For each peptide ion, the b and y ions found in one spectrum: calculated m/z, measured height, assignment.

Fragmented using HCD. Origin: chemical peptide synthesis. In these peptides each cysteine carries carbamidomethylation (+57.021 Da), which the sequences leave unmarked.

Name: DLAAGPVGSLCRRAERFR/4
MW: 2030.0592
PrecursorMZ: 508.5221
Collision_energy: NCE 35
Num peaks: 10
175.119 6 y1
229.118 34 b2
300.155 11 b3
469.918 1 y11+++
502.941 1 y12+++
535.291 13 y13+++
554.299 38 y14+++
577.978 55 y15+++
601.657 100 y16+++
704.373 1 y11++

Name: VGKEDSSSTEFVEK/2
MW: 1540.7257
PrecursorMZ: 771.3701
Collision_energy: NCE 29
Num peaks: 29
147.113 35 y1
157.097 3 b2
276.155 52 y2
285.192 23 b3
375.224 32 y3
414.235 52 b4
510.728 6 b10++
522.292 39 y4
529.262 32 b5
584.262 6 b11++
616.294 10 b6
651.335 13 y5
693.325 94 y12++
703.326 6 b7
721.836 100 y13++
752.383 16 y6
790.358 6 b8
839.415 23 y7
891.405 3 b9
926.447 35 y8
1013.479 58 y9
1020.448 23 b10
1128.505 94 y10
1167.516 26 b11
1257.548 100 y11
1266.585 16 b12
1385.643 3 y12
1395.627 10 b13
1442.665 3 y13

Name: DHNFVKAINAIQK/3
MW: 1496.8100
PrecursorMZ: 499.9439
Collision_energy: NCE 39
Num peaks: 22
147.113 34 y1
253.093 100 b2
275.171 22 y2
367.136 54 b3
388.255 10 y3
406.706 8 b7++
443.279 4 y8++
459.293 10 y4
463.248 3 b8++
514.204 46 b4
520.270 2 b9++
555.788 3 b10++
573.336 20 y5
613.273 25 b5
623.369 1 y11++
686.420 8 y6
741.368 2 b6
757.457 13 y7
812.405 5 b7
885.552 5 y8
925.489 2 b8
1110.569 2 b10

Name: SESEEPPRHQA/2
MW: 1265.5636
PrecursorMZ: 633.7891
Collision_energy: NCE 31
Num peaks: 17
217.082 32 b2
218.114 2 y2
304.114 8 b3
353.193 13 y6++
355.172 3 y3
433.157 5 b4
511.274 3 y4
525.752 12 y9++
562.199 2 b5
589.265 4 b10++
590.273 2 y10++
608.326 14 y5
705.379 100 y6
834.422 18 y7
963.464 8 y8
1049.465 5 b9
1050.496 25 y9

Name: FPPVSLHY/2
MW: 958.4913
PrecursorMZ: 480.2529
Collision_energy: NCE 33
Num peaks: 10
182.081 15 y1
245.128 20 b2
319.140 62 y2
358.192 19 y6++
406.719 56 y7++
432.224 9 y3
519.256 20 y4
618.325 10 y5
715.377 100 y6
812.430 8 y7

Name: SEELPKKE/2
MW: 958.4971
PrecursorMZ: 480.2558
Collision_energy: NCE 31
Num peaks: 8
148.060 9 y1
217.082 77 b2
276.155 25 y2
346.124 44 b3
404.250 9 y3
501.303 100 y4
614.387 30 y5
743.430 37 y6

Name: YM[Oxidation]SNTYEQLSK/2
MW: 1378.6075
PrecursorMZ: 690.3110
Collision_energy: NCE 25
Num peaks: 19
147.113 6 y1
234.145 26 y2
311.106 50 b2
347.229 12 y3
398.138 8 b3
475.287 12 y4
512.181 5 b4
604.330 14 y5
608.779 12 y10++
613.229 5 b5
767.393 17 y6
776.292 2 b6
868.441 14 y7
905.335 2 b7
982.484 14 y8
1033.393 3 b8
1069.516 100 y9
1146.477 5 b9
1216.551 5 y10

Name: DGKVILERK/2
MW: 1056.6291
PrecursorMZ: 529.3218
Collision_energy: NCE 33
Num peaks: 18
147.113 35 y1
173.056 2 b2
301.151 28 b3
303.214 15 y2
379.250 4 y6++
400.219 59 b4
432.257 16 y3
443.298 19 y7++
456.269 13 b8++
471.808 59 y8++
513.303 17 b5
545.341 49 y4
626.387 2 b6
658.425 100 y5
755.430 4 b7
757.493 69 y6
885.588 2 y7
911.531 3 b8

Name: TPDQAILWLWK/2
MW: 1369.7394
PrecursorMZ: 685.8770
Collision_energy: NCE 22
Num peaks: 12
333.192 50 y2
442.193 25 b4
446.276 25 y3
513.230 25 b5
626.314 25 b6
632.355 50 y4
635.353 100 y10++
739.398 25 b7
745.440 50 y5
858.524 50 y6
929.561 50 y7
1172.646 25 y9

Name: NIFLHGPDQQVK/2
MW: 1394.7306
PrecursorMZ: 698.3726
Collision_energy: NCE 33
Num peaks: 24
147.113 25 y1
228.134 93 b2
246.181 18 y2
374.240 6 y3
375.203 82 b3
454.733 51 y8++
488.287 11 b4
502.298 19 y4
511.275 10 y9++
575.786 4 b10++
584.809 30 y10++
617.325 3 y5
625.346 16 b5
641.351 5 y11++
682.367 11 b6
714.378 26 y6
771.400 100 y7
894.447 10 b8
908.458 72 y8
1021.543 21 y9
1022.505 21 b9
1150.564 14 b10
1168.611 22 y10
1249.632 5 b11

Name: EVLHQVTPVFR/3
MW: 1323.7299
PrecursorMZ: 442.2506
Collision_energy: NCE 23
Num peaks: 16
175.119 2 y1
229.118 2 b2
259.658 23 y4++
310.182 4 y5++
322.187 8 y2
404.222 4 b7++
421.256 6 y3
492.275 2 y8++
518.309 100 y4
548.817 8 y9++
598.351 1 y10++
607.320 2 b5
619.356 9 y5
706.388 4 b6
807.436 2 b7
846.483 2 y7